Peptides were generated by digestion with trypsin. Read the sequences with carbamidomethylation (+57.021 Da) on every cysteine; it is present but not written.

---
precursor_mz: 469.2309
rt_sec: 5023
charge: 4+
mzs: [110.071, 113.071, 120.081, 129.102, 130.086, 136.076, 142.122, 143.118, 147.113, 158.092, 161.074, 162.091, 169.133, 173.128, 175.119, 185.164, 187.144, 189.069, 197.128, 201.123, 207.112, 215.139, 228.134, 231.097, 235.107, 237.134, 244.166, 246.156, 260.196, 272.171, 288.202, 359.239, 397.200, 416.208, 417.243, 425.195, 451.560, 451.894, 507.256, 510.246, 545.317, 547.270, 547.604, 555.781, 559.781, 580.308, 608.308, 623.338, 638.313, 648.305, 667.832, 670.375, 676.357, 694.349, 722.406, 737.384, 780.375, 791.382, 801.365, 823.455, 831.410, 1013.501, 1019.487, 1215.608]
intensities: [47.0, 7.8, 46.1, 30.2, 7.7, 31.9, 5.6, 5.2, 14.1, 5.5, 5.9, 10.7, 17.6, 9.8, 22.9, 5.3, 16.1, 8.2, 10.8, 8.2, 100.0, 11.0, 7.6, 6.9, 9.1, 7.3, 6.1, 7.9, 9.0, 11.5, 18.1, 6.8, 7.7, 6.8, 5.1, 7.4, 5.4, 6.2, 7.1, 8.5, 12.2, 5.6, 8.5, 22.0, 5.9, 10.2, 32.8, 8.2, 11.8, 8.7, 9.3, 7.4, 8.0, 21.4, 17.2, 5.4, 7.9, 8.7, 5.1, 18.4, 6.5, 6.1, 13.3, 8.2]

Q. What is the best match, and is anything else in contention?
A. SFGMVHPVSTHNYELR
Estimated probability: 99%
Other candidates: nothing close

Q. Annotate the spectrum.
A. 175.119 y_1+ | 288.202 y_2+ | 417.243 y_3+ | 580.308 y_4+ | 694.349 y_5+ | 831.410 y_6+ | 416.208 y_6++ | 1019.487 y_8+ | 510.246 y_8++ | 559.781 y_9++ | 1215.608 y_10+ | 608.308 y_10++ | 451.560 y_11+++ | 547.270 y_14+++ | 235.107 b_2+ | 158.092 y_1-NH3+ | 667.832 y_11-H2O++ | 207.112 a_2+ | 161.074 int(GM-CO) | 169.133 int(PV-CO) | 189.069 int(GM) | 197.128 int(PV) | 237.134 int(VH) | 425.195 int(GMVH) | 110.071 Imm-H | 120.081 Imm-F | 136.076 Imm-Y | 451.894 y_11+++ 13C | 547.604 y_14+++ 13C

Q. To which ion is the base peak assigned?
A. Assignment for m/z 207.112: a_2+, i.e. the first 2 residues (SF), charge 1+, minus CO.

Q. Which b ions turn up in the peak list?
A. b2.